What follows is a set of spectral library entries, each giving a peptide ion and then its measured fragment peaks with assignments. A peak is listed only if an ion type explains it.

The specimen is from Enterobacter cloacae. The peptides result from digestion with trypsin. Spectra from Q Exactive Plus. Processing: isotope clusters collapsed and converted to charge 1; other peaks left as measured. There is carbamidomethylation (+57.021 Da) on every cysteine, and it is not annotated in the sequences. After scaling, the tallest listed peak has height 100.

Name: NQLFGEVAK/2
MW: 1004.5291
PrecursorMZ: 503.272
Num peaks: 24
72.082 32 immonium V
84.045 15 immonium E-H2O
84.082 23 immonium K-NH3
86.097 87 immonium L/I
87.056 32 a1+
101.072 7 immonium Q
102.056 12 immonium E
120.081 28 immonium F
129.103 27 y1-H2O+
130.087 11 y1-NH3+
147.113 24 y1+
218.150 33 y2+
226.083 40 b2-NH3+
243.109 64 b2+
317.219 25 y3+
334.141 12 internal-FGE
356.194 13 b3+
433.211 10 internal-FGEV
446.263 7 y4+
447.224 6 internal-LFGE
485.275 7 y5-H2O+
650.351 100 y6+
763.436 75 y7+
873.485 11 y8-H2O+
Certainty: 0.99

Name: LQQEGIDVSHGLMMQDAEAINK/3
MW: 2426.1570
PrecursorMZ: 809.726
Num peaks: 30
201.123 9 internal-ID-CO
214.155 10 a2+
225.123 31 b2-NH3+
229.118 8 internal-ID
240.098 14 internal-QE-H2O
242.150 71 b2+
244.095 6 internal-QD
244.130 9 y2-NH3+
258.108 13 internal-QE
261.156 50 y2+
370.211 12 b3+
374.242 11 y3+
445.281 23 y4+
632.322 8 y11++
645.364 19 y6+
760.390 10 y7+
766.384 10 b7-H2O+
936.466 32 y17++
1019.486 33 y9+
1020.977 8 y19-NH3++
1093.509 6 y20++
1141.040 11 b21++
1150.530 24 y10+
1263.611 10 y11+
1320.630 37 y12+
1457.693 28 y13+
1758.832 21 y16+
1928.932 60 y18+
2057.969 20 y19+
2169.002 100 y20-NH3+
Certainty: 0.99

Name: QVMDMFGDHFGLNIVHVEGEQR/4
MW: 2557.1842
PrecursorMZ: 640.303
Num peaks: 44
200.140 19 a2+
209.140 4 internal-VH-CO
210.124 5 b2-H2O+
219.080 5 internal-MD-CO
228.135 6 b2+
237.135 4 internal-VH
247.075 13 internal-MD
285.156 3 internal-GLN
303.178 16 y2+
342.148 5 b3-NH3+
378.116 3 internal-MDM
456.192 5 b4-H2O+
457.178 14 b4-NH3+
489.243 14 y4+
587.227 5 b5-H2O+
618.286 38 y5+
717.354 46 y6+
854.413 100 y7+
906.348 13 b8-H2O+
953.484 27 y8+
1043.409 6 b9-H2O+
1066.563 5 y9+
1180.609 8 y10+
1247.502 6 b11-H2O+
1265.509 11 b11+
1293.692 3 y11+
1350.718 23 y12+
1360.582 8 b12-H2O+
1378.594 5 b12+
1474.625 34 b13-H2O+
1497.782 19 y13+
1587.711 15 b14-H2O+
1634.843 21 y14+
1686.779 6 b15-H2O+
1749.873 5 y15+
1788.876 3 y16-H2O+
1806.891 27 y16+
1823.835 5 b16-H2O+
1953.961 36 y17+
2085.000 21 y18+
2182.013 5 y19-H2O+
2200.028 28 y19+
2313.055 4 y20-H2O+
2331.067 25 y20+
Certainty: 0.99

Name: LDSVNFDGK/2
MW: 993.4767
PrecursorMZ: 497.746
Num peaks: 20
72.082 41 immonium V
84.082 13 immonium K-NH3
86.097 100 immonium L/I
87.056 6 immonium N
88.040 12 immonium D
120.081 11 immonium F
129.103 20 y1-H2O+
130.087 4 y1-NH3+
147.113 8 y1+
187.108 4 y2-NH3+
201.124 19 a2+
204.135 14 y2+
229.118 18 b2+
319.162 11 y3+
466.231 9 y4+
563.250 5 y5-NH3+
580.275 18 y5+
766.378 30 y7+
863.393 4 y8-H2O+
881.402 19 y8+
Certainty: 0.99